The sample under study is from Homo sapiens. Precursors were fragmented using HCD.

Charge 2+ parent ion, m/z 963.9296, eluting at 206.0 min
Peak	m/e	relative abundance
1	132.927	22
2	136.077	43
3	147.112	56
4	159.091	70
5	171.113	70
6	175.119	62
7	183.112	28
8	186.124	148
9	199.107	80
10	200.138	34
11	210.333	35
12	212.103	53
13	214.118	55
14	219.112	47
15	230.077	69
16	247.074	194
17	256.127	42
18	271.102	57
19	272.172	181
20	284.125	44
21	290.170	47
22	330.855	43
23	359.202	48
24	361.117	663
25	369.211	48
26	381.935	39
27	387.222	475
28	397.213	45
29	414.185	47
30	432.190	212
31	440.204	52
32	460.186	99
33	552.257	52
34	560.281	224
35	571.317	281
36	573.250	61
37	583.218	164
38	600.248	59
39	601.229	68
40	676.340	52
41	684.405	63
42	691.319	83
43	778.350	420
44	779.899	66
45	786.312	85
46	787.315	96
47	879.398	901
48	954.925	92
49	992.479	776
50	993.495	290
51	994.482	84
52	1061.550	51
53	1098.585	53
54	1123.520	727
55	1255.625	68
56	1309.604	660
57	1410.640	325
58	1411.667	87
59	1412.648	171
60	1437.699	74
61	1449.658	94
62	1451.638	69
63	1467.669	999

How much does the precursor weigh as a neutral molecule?
Take the m/z, subtract 1.00728, multiply what remains by 2, and you get 1925.845 Da.

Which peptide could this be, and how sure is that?
MDNVGTWMLTSMNSSPR
Confidence: 99%
Alternatives: n/a

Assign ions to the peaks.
{"immonium W": 159.091, "y1": 175.119, "int(NV-CO)": 186.124, "int(NV)": 214.118, "int(DN)": 230.077, "b2": 247.074, "y2": 272.172, "y3": 359.202, "b3": 361.117, "a4": 432.190, "y8++": 440.204, "b4": 460.186, "y5": 560.281, "b6-H2O": 600.248, "b6-NH3": 601.229, "y6": 691.319, "y7": 778.350, "b7-NH3": 787.315, "y8": 879.398, "prec-H2O++": 954.925, "y9": 992.479, "y10": 1123.520, "y11": 1309.604, "y12": 1410.640, "y13-H2O": 1449.658, "y13": 1467.669}

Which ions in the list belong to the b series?
b2, b3 and b4.

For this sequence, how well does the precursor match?
Theory gives m/z 963.9290; the error is then +0.7 ppm.

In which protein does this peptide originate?
Coagulation factor V (F5, P12259), residues 655 to 671.